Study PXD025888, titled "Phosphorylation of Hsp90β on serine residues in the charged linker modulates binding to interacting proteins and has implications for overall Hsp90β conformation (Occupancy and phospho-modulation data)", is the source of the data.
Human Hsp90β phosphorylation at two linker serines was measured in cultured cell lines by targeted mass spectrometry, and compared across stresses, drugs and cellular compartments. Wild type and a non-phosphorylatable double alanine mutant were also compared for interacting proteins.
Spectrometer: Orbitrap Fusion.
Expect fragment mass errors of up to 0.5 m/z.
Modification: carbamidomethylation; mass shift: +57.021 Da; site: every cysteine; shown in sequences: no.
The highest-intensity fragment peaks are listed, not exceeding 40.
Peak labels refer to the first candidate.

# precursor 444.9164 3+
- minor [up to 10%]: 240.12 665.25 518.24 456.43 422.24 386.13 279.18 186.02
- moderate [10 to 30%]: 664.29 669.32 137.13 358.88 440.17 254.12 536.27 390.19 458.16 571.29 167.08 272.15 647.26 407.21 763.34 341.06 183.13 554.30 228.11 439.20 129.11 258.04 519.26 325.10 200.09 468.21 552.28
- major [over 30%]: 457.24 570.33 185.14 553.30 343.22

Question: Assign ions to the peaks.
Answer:
* 167.08 = y1-H2O
* 185.14 = y1
* 254.12 = y2-H2O
* 272.15 = y2
* 279.18 = b3
* 343.22 = y3
* 390.19 = b4-NH3 or y7-H2O(2+)
* 407.21 = b4
* 440.17 = y4-NH3
* 457.24 = y4
* 458.16 = y4 iso1
* 518.24 = b5-H2O
* 536.27 = b5
* 552.28 = y5-H2O
* 553.30 = y5-NH3
* 554.30 = y5-NH3 iso1
* 570.33 = y5
* 571.29 = y5 iso1
* 664.29 = b6
* 665.25 = b6 iso1
* 669.32 = y6
* 763.34 = b7

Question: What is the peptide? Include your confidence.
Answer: K[Label:13C(6)15N(2)]AAQEQVLNASR[Label:13C(6)15N(4)] (99%)

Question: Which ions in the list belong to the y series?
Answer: y1, y2, y3, y4, y5 and y6.

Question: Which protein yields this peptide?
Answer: DnaJ homolog subfamily C member 2 (DNAJC2, Q99543), residues 607 to 618.

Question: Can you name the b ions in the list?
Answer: b3, b4, b5, b6 and b7.